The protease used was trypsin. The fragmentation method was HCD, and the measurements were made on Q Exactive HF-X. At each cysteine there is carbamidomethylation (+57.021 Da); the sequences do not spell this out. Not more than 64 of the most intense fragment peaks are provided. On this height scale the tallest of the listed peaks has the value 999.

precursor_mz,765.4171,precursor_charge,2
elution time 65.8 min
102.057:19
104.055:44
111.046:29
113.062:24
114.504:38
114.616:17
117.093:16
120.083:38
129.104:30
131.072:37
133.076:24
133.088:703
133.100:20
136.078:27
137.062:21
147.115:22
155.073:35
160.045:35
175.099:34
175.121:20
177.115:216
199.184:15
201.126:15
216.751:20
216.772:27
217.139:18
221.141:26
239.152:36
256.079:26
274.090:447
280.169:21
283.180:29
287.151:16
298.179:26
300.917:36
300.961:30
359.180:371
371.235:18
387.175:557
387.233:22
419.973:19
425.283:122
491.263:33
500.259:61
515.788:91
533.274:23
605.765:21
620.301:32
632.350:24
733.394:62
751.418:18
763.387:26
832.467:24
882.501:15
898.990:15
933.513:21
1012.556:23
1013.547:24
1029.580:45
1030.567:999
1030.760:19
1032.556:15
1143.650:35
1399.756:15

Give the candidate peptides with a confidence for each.
[Formyl]-MNLIPTVIEQTSR
Confidence: 85%

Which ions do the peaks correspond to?
y1 (175.121), y4 (491.263), y6 (733.394), y7 (832.467), y8 (933.513), y9 (1030.567), y9^2 (515.788), y10 (1143.650), b1 (160.045), b2 (274.090), b3 (387.175), b4 (500.259), y9-H2O (1012.556), y9-NH3 (1013.547), b2-H2O (256.079), a3 (359.180), internal TV (201.126), internal PTV-H2O (280.169), internal PTV (298.179), internal LIPT (425.283), immonium E (102.057), immonium M (104.055)

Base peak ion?
m/z 1030.567 represents y9, namely the last 9 residues (PTVIEQTSR), charge 1+.

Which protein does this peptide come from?
ATP-dependent Clp protease proteolytic subunit (clpP, A0A1D2LGV8, Brochothrix thermosphacta), residues 1 to 13.

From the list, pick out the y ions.
y1, y4, y6, y7, y8, y9 and y10.